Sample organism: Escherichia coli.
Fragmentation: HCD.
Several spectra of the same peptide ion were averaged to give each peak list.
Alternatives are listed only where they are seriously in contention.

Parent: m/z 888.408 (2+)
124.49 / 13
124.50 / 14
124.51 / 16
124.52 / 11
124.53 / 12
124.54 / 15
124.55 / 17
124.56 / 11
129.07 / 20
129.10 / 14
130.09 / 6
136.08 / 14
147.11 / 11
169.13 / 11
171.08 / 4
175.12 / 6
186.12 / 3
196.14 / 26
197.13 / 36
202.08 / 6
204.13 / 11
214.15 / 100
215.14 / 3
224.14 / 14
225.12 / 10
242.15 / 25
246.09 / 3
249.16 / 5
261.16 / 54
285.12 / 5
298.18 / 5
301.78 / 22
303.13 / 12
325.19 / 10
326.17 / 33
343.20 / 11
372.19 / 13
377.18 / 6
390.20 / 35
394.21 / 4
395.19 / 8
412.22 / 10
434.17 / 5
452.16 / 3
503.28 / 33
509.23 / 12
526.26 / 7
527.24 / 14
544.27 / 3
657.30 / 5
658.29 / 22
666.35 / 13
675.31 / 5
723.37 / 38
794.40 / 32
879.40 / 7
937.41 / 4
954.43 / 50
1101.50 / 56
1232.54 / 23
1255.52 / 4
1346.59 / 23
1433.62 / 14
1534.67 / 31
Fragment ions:
m/z 129.07: int AG
m/z 129.10: y1-H2O
m/z 130.09: y1-NH3
m/z 136.08: immonium Y
m/z 147.11: y1
m/z 186.12: y2-H2O
m/z 197.13: int IT-H2O
m/z 202.08: int SN
m/z 204.13: y2
m/z 214.15: a2
m/z 215.14: int IT
m/z 224.14: b2-H2O
m/z 225.12: b2-NH3
m/z 242.15: b2
m/z 246.09: int NM
m/z 261.16: y3
m/z 285.12: int TSN-H2O
m/z 303.13: int TSN
m/z 325.19: b3-H2O
m/z 326.17: b3-NH3
m/z 343.20: b3
m/z 372.19: y4-H2O
m/z 390.20: y4
m/z 412.22: b4-H2O
m/z 434.17: int TSNM
m/z 452.16: int C[+57.0215]AGY
m/z 503.28: y5
m/z 526.26: b5-H2O
m/z 527.24: b5-NH3
m/z 544.27: b5
m/z 657.30: b6-H2O
m/z 658.29: b6-NH3
m/z 666.35: y6
m/z 675.31: b6
m/z 723.37: y7
m/z 794.40: y8
m/z 879.40: p-H2O^2+
m/z 937.41: y9-NH3
m/z 954.43: y9
m/z 1101.50: y10
m/z 1232.54: y11
m/z 1255.52: b11-H2O
m/z 1346.59: y12
m/z 1433.62: y13
m/z 1534.67: y14
ID: QITSNMFC[+57.0215]AGYLEGGK (99%)
Mods: carbamidomethylation on C8
Molecular formula: C76H118N20O25S2
Calculated monoisotopic mass: 1774.8018 Da
Intensity explained: 80%
Order not shown by the fragments: Q1-I2